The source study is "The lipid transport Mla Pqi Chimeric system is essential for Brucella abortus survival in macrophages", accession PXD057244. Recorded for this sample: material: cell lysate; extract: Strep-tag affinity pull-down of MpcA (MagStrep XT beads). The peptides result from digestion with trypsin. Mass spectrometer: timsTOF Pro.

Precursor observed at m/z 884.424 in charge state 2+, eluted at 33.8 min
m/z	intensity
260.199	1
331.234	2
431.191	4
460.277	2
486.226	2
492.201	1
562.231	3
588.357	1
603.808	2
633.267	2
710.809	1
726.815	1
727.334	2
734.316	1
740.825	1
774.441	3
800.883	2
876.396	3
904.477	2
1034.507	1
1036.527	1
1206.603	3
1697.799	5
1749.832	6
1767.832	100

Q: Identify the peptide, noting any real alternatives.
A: APFDMATMEADKEAIK - very high

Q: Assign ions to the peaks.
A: 260.199 (y2+), 331.234 (y3+), 460.277 (y4+), 774.441 (y7+), 1034.507 (y9+), 1206.603 (y11+), 603.808 (y11++), 431.191 (b4+), 562.231 (b5+), 633.267 (b6+), 734.316 (b7+), 1767.832 (prec+)